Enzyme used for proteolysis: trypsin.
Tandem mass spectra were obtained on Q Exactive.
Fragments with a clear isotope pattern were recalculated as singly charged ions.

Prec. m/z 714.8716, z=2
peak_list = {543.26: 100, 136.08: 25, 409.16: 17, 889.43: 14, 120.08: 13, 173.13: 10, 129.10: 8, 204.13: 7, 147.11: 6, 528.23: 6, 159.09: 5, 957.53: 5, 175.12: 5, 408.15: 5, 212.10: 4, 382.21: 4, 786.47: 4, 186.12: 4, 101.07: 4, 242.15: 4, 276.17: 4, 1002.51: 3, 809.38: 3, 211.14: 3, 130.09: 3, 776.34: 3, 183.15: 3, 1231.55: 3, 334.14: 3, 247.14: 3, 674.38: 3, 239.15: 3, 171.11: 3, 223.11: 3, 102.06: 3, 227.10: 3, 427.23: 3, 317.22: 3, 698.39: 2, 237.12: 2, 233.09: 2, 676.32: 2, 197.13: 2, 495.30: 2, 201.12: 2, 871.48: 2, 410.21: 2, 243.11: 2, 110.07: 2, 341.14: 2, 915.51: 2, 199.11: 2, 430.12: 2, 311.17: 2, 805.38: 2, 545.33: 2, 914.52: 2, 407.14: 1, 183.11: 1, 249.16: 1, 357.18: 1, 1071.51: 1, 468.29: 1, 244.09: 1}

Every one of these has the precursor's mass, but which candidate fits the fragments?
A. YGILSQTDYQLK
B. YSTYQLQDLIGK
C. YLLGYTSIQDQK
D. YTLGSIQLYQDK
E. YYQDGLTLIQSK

YSTYQLQDLIGK, candidate B.

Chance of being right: 99%
Marked peaks: [(101.07, "Q immonium"), (129.10, "y1-H2O+"), (130.09, "y1-NH3+"), (136.08, "Y immonium"), (147.11, "y1+"), (186.12, "y2-H2O+"), (204.13, "y2+"), (223.11, "a2+"), (233.09, "b2-H2O+"), (317.22, "y3+"), (334.14, "b3-H2O+"), (545.33, "y5+"), (786.47, "y7+")]